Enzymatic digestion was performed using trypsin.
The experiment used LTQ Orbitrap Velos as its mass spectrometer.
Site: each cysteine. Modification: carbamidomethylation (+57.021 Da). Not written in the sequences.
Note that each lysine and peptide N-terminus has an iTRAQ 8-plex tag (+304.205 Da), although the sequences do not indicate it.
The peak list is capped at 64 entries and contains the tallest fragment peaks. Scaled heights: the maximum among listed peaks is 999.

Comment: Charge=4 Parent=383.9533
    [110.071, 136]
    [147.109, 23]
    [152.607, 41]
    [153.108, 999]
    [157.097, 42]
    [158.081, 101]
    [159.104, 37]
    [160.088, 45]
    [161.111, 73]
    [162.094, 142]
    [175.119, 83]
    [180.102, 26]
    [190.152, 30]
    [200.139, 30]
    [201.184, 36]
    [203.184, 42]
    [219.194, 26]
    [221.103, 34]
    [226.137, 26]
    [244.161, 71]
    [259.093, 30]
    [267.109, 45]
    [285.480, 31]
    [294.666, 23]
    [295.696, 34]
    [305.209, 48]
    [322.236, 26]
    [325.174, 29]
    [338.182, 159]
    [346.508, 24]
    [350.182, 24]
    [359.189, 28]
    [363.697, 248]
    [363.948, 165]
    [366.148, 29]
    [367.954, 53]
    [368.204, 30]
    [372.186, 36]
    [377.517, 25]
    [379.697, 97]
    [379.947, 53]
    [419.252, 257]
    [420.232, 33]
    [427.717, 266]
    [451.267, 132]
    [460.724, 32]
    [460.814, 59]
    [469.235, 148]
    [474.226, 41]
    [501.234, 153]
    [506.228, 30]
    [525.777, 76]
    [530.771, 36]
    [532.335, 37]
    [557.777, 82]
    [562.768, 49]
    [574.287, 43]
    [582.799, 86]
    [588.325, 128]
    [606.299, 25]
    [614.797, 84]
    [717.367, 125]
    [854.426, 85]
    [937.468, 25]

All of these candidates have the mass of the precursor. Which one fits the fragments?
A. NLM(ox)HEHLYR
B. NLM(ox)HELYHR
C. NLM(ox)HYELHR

The answer is A.

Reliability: 99%
Peak labels:
427.72 y6++
419.25 b1
338.18 y2
501.23 y7++
469.24 y7-CH4SO++
110.07 imm(H)
451.27 y3
588.33 y4
717.37 y5
379.70 precursor-NH3++++
854.43 y6
175.12 y1
557.78 y8++
525.78 y8-CH4SO++
379.95 precursor-NH3++++ isotope
367.95 precursor-CH4SO++++
532.34 b2
372.19 y8+++
285.48 y6+++
368.20 precursor-CH4SO++++ isotope
359.19 y5++
226.14 y3++
937.47 y7-CH4SO
350.18 y5-H2O++
294.67 y4++